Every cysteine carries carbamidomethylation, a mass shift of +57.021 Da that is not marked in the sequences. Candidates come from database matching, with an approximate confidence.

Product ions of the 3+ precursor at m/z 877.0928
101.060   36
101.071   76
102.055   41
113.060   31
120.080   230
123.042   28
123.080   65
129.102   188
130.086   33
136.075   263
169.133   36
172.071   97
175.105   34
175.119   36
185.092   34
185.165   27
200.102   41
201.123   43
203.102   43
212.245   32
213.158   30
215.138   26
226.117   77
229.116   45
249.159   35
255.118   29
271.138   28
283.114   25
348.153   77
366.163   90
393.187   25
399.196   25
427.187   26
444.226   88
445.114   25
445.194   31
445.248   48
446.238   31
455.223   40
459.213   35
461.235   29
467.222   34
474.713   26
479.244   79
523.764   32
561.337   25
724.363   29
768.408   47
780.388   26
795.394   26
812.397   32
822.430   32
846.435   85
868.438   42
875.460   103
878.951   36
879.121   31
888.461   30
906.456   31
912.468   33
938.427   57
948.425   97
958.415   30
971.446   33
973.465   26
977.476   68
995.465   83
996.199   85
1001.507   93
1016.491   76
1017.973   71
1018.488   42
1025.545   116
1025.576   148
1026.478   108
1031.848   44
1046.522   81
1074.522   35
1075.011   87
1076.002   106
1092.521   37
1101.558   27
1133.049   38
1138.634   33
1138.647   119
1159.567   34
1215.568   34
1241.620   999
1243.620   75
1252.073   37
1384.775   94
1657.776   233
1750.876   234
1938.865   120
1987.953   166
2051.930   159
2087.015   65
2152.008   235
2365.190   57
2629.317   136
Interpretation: TTYLVLDEADRM(ox)LDMGFEPQIR
Estimated confidence: near certain
Also possible: nothing close
PTMs: oxidation on M12 | Calculated monoisotopic mass: 2628.2564 Da | Share of listed intensity explained: 28% | Bond coverage: 11 of 21 | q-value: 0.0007 | Residues the ladder does not order: D7-A9, D10-L13, G16-F17, E18-I21
Identified fragments: y1 175.12, y7 846.44, y8 977.48, y9 1092.52, y13²⁺ 812.40, y16 1938.87, y17 2051.93, y17²⁺ 1026.48, y18²⁺ 1076.00, b2 203.10, b3 366.16, b4 479.24, b17 1987.95, y9-H2O 1074.52, y13-CH4SO²⁺ 780.39, y17-NH3²⁺ 1017.97, y18-CH4SO 2087.02, b2-H2O 185.09, b3-H2O 348.15, b4-H2O 461.24, a2 175.11, Imm-Q 101.07, Imm-E 102.06, Imm-F 120.08, Imm-Y 136.08

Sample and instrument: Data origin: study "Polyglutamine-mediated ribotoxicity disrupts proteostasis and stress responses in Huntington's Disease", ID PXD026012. The study's record names Homo sapiens and Mus musculus. Polysome or detergent-resistant aggregate proteins precipitated with methanol-chloroform, reduced, alkylated and trypsin digested in urea. Peptides were separated by nanoLC on a C18 EASY-Spray column and analysed by data-dependent MS/MS on a Q Exactive Plus or Orbitrap Elite. Sample details: method: HCD, Orbitrap MS/MS peak list (MaxQuant). The protease here was trypsin. Where isotope peaks gave a fragment's charge, it was converted to its singly charged m/z.